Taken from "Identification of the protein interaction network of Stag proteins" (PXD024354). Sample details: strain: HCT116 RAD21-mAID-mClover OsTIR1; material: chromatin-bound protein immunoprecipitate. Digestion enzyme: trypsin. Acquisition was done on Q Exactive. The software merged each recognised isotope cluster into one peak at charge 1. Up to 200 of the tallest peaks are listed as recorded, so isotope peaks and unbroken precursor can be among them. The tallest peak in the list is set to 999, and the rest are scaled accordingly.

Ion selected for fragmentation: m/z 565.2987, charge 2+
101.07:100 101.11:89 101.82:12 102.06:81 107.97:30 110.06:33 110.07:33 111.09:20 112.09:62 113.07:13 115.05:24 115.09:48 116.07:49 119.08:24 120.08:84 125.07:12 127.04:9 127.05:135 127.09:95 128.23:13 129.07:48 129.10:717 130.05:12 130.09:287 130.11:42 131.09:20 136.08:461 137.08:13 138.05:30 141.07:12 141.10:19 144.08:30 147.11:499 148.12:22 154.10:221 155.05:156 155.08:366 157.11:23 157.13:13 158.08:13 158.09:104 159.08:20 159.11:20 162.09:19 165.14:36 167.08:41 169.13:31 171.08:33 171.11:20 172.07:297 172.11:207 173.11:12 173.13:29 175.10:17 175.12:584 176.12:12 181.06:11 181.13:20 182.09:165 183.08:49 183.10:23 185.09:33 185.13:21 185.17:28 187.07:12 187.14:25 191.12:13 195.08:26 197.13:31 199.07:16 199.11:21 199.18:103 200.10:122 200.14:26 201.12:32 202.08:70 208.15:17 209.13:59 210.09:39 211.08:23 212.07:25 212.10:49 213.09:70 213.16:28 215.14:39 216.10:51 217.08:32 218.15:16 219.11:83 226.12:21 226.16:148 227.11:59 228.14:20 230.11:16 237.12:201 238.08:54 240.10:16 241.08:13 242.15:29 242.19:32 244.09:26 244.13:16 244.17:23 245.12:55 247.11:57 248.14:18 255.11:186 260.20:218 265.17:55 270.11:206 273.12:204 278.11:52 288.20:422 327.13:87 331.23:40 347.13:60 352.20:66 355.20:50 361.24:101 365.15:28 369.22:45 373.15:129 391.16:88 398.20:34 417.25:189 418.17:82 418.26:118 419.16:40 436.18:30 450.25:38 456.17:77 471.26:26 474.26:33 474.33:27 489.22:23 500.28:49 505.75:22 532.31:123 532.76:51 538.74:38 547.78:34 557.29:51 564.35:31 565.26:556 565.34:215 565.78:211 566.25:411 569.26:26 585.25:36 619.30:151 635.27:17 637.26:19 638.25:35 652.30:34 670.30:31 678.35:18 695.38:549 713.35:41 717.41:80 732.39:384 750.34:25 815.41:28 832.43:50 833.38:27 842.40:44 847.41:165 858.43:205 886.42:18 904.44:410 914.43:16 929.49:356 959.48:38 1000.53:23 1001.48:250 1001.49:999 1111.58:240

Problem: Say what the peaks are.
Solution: 101.11 (a1), 102.06 (imm E), 112.09 (imm R-NH3), 157.11 (y1-H2O), 158.09 (y1-NH3), 175.12 (y1), 176.12 (y1 iso1), 208.15 (b2-H2O), 209.13 (b2-NH3), 226.16 (b2), 265.17 (b3-H2O), 270.11 (PGD internal), 288.20 (y2), 398.20 (b4), 417.25 (y3), 585.25 (PGDLSD internal), 619.30 (y5), 713.35 (b7), 732.39 (y6), 842.40 (b8), 847.41 (y7), 904.44 (y8), 1001.49 (y9)

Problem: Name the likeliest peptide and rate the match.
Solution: {"KPGDLSDELR": "99%"}

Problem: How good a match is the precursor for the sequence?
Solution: Calculated m/z 565.2960 implies an error of +4.7 ppm.

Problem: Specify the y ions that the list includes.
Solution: y1, y2, y3, y5, y6, y7, y8 and y9.